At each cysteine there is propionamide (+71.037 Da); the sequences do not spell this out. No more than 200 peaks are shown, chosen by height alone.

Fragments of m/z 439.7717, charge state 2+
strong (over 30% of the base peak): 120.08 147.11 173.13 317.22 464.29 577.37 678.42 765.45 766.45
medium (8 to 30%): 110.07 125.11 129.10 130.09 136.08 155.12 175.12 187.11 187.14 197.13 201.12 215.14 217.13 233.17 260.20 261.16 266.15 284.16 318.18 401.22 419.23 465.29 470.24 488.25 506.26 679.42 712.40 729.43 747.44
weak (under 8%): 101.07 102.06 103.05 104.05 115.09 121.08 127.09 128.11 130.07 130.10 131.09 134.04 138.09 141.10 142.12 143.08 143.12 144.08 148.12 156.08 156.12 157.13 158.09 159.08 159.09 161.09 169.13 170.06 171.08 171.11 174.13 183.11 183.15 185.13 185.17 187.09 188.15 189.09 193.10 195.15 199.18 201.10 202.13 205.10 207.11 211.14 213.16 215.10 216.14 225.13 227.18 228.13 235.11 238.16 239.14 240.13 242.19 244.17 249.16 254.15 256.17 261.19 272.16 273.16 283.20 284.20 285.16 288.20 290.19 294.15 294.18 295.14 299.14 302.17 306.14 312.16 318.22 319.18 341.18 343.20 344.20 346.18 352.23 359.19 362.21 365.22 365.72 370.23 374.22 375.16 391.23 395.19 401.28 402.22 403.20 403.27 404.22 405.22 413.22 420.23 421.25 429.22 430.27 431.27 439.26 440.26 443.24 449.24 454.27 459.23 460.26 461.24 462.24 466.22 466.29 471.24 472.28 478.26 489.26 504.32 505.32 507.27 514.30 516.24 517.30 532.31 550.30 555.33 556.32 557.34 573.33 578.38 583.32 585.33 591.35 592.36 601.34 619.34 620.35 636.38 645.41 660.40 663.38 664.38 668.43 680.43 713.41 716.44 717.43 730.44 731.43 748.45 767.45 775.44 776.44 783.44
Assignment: LSTLFGIK
Match confidence: very high, 99%
Modified residues: none
Calculated monoisotopic mass: 877.5273 Da
Error: +1.8 ppm
Matched intensity: 68%
Backbone bonds with an ion: 7 of 7
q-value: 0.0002
Precursor neutral mass: 877.529 Da
Stretches of unproven order: none
Peak assignments: {"120.08": "imm(F)", "121.08": "imm(F) isotope", "129.10": "y1-H2O", "130.09": "y1-NH3", "130.10": "y1-H2O isotope", "131.09": "y1-NH3 isotope", "143.12": "int(GI-CO)", "147.11": "y1", "148.12": "y1 isotope", "161.09": "int(ST-CO)", "171.08": "int(ST-H2O)", "171.11": "int(GI)", "173.13": "a2", "174.13": "a2 isotope", "183.11": "b2-H2O", "187.14": "int(TL-CO)", "188.15": "int(TL-CO) isotope", "189.09": "int(ST)", "197.13": "int(TL-H2O)", "201.12": "b2", "202.13": "b2 isotope", "205.10": "int(FG)", "215.14": "int(TL)", "216.14": "int(TL) isotope", "233.17": "int(LF-CO)", "242.19": "y2-H2O", "260.20": "y2", "261.16": "int(LF)", "284.16": "b3-H2O", "285.16": "b3-H2O isotope", "302.17": "b3", "317.22": "y3", "318.18": "int(LFG)", "318.22": "y3 isotope", "319.18": "int(LFG) isotope", "344.20": "int(TLF-H2O)", "362.21": "int(TLF)", "419.23": "int(TLFG)", "420.23": "int(TLFG) isotope", "449.24": "int(STLF)", "464.29": "y4", "465.29": "y4 isotope", "466.29": "y4 2nd isotope", "577.37": "y5", "578.38": "y5 isotope", "591.35": "a6", "601.34": "b6-H2O", "619.34": "b6", "620.35": "b6 isotope", "660.40": "y6-H2O", "678.42": "y6", "679.42": "y6 isotope", "680.43": "y6 2nd isotope", "747.44": "y7-H2O", "748.45": "y7-H2O isotope", "765.45": "y7", "766.45": "y7 isotope", "767.45": "y7 2nd isotope"}

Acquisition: Proteolysis was carried out with trypsin. These spectra were measured on Q Exactive.